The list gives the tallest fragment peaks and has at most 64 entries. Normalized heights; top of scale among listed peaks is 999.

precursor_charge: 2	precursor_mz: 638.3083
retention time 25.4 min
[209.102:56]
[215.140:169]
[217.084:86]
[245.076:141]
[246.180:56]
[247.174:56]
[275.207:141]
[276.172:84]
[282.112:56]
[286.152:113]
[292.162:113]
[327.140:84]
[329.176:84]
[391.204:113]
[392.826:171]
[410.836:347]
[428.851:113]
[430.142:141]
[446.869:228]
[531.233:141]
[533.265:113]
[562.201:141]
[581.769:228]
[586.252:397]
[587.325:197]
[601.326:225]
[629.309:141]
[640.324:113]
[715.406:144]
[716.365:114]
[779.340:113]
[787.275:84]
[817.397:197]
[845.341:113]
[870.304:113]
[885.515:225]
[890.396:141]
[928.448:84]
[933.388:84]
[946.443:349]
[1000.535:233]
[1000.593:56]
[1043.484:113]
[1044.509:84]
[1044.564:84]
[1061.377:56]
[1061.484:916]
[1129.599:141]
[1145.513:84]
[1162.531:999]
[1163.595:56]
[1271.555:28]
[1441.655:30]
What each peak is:
275.207	y2 +KK
601.326	y4 +YY
716.365	y5 +D
817.397	y6 +T
946.443	y7 +E
1061.484	y8 +D
531.233	y8 2+
1162.531	y9 +T
581.769	y9 2+
215.140	b2 +IT
928.448	y7-H2O
1043.484	y8-H2O
1145.513	y9-NH3
629.309	precursor-H2O 2+
217.084	internal-TD
245.076	internal-DE
Proposed sequence: ITDETDYYKK
P(correct): 99%
Also possible: -
Mods: none | Error: -0.8 ppm | Explained intensity: 48% | Backbone bonds with an ion: 7 of 9 | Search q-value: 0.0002 | Measured neutral mass: 1274.602 Da | Order not fixed by the main ion series: none

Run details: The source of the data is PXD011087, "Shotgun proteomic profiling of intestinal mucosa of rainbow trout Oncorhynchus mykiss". In terms of species, the sample is from Oncorhynchus mykiss. The sample: material: posterior intestinal mucosa; treatment: Yersinia ruckeri biotype 2 (A7959-11) bath exposure; time: 3 days post exposure; extract: FASP tryptic digest. Digested with trypsin. Spectra were acquired on TripleTOF 5600.